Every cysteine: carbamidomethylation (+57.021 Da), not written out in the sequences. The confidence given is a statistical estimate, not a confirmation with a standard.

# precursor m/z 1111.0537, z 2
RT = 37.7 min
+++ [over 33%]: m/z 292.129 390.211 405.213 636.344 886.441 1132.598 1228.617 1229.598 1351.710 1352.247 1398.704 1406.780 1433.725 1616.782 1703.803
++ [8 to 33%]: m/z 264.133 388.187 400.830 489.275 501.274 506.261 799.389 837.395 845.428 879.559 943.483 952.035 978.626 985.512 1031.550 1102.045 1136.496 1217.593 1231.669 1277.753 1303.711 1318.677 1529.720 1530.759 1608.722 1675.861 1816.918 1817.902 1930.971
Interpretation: QYLISSMGLDQVSYFVSQR
Estimated probability: 99%
Modifications: none
Molecular formula: C99H153N25O31S
Calculated monoisotopic mass: 2220.0885 Da
Bonds covered: 12 of 18
Protein: DUF4139 domain-containing protein (MXAN_0657, Q1DEJ8)
Position in protein: 554-572
Protein's organism: Myxococcus xanthus
Precursor neutral mass: 2220.093 Da
Order not shown by the fragments: Q1-Y2, G8-L9, D10-Q11, S13-Y14, S17-R19
Fragment matches: 390.211 is y3 +SQR, 489.275 is y4 +V, 636.344 is y5 +F, 886.441 is y7 +SY, 985.512 is y8 +V, 1228.617 is y10 +DQ, 1398.704 is y12 +GL, 1529.720 is y13 +M, 1616.782 is y14 +S, 1703.803 is y15 +S, 1816.918 is y16 +I, 292.129 is b2 +QY, 405.213 is b3 +L, 388.187 is b3-NH3, 501.274 is b4-NH3, 264.133 is a2, 1102.045 is prec-H2O++

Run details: Species of origin: Myxococcus xanthus DK 1622. Sample conditions: strain: DK1622 background; material: cells. The proteins were cleaved with trypsin. The mass spectrometer used was Orbitrap Exploris 480, with HCD as the fragmentation method.